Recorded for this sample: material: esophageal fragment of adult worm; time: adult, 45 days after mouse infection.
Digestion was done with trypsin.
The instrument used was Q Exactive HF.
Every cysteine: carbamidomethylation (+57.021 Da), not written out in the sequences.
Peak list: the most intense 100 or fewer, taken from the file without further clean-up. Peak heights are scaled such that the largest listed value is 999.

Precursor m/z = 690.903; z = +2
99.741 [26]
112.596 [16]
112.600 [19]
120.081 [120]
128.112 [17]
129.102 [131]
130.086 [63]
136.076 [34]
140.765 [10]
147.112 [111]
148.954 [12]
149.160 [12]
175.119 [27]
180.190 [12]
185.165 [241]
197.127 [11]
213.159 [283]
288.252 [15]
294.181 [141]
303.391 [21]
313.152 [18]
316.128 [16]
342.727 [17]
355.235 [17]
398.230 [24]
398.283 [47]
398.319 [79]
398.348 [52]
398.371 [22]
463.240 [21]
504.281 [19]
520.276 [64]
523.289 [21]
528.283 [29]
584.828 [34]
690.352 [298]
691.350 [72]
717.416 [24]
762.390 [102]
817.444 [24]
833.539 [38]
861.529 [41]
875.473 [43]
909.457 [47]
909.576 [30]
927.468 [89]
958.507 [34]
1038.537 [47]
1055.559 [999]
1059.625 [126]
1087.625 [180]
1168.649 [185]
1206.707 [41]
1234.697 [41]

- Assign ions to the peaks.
  147.112 y1+, 294.181 y2+, 520.276 y4+, 958.507 y8+, 1055.559 y9+, 528.283 y9++, 1168.649 y10+, 584.828 y10++, 213.159 b2+, 861.529 b8+, 1087.625 b10+, 1234.697 b11+, 129.102 y1-H2O+, 130.086 y1-NH3+, 1038.537 y9-NH3+, 185.165 a2+, 833.539 a8+, 1059.625 a10+, 120.081 imm F

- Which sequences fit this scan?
  VLLPNRPAPEFK
Reliability: near certain

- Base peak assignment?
  At m/z 1055.559 the ion is y9+, which denotes the last 9 residues (PNRPAPEFK), charge 1+.

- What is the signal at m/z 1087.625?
  It is b10+ at m/z 1087.625: the first 10 residues (VLLPNRPAPE), charge 1+.